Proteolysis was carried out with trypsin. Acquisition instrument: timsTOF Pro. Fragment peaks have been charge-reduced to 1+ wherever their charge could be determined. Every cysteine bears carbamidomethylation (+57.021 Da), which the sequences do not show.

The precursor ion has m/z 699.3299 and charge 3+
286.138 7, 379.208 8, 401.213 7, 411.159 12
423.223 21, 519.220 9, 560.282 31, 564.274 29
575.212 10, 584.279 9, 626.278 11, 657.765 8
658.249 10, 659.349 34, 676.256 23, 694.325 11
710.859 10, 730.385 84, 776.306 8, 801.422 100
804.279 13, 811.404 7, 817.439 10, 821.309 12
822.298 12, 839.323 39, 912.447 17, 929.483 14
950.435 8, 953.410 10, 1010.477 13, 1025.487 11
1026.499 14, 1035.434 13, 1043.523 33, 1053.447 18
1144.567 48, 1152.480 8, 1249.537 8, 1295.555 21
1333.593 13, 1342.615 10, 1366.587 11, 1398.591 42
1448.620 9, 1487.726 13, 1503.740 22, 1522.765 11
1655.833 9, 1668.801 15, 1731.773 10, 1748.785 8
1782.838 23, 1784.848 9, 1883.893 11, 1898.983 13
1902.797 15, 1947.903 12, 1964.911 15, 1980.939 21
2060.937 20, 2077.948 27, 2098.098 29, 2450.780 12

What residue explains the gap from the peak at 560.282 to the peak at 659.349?
The distance between the peaks is 99.067, which fits the residue mass of valine (V), 99.068.

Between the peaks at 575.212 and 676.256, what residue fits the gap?
The gap amounts to 101.044; the matching residue is threonine (T) at residue mass 101.048.

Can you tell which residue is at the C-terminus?
Lysine (K)

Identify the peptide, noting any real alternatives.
{"DPTNM(ox)TYITNQAAVHFEK": 0.98}

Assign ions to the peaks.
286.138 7 [a3], 379.208 8 [int AAVH], 401.213 7 [y7++], 411.159 12 [n/a]
423.223 21 [y3], 519.220 9 [n/a], 560.282 31 [y4], 564.274 29 [y10-NH3++]
575.212 10 [b5], 584.279 9 [n/a], 626.278 11 [n/a], 657.765 8 [n/a]
658.249 10 [b6-H2O], 659.349 34 [y5], 676.256 23 [b6], 694.325 11 [n/a]
710.859 10 [y12++], 730.385 84 [y6], 776.306 8 [n/a], 801.422 100 [y7]
804.279 13 [n/a], 811.404 7 [n/a], 817.439 10 [n/a], 821.309 12 [b7-H2O]
822.298 12 [b7-NH3], 839.323 39 [b7], 912.447 17 [y8-NH3], 929.483 14 [y8]
950.435 8 [n/a], 953.410 10 [n/a], 1010.477 13 [n/a], 1025.487 11 [n/a]
1026.499 14 [y9-NH3], 1035.434 13 [b9-H2O], 1043.523 33 [y9], 1053.447 18 [b9]
1144.567 48 [y10], 1152.480 8 [n/a], 1249.537 8 [n/a], 1295.555 21 [b11]
1333.593 13 [n/a], 1342.615 10 [n/a], 1366.587 11 [b12], 1398.591 42 [n/a]
1448.620 9 [n/a], 1487.726 13 [n/a], 1503.740 22 [y13-H2O], 1522.765 11 [n/a]
1655.833 9 [n/a], 1668.801 15 [y14], 1731.773 10 [n/a], 1748.785 8 [n/a]
1782.838 23 [y15], 1784.848 9 [n/a], 1883.893 11 [y16], 1898.983 13 [n/a]
1902.797 15 [n/a], 1947.903 12 [n/a], 1964.911 15 [n/a], 1980.939 21 [y17]
2060.937 20 [n/a], 2077.948 27 [n/a], 2098.098 29 [n/a], 2450.780 12 [n/a]

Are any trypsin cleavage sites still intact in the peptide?
No site was missed.

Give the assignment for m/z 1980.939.
It is y17 at m/z 1980.939: the last 17 residues (PTNMTYITNQAAVHFEK), charge 1+.

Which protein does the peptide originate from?
Stress-induced-phosphoprotein 1 (Stip1, Q60864), residues 255 to 272.

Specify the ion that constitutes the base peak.
At m/z 801.422 the ion is y7, which denotes the last 7 residues (AAVHFEK), charge 1+.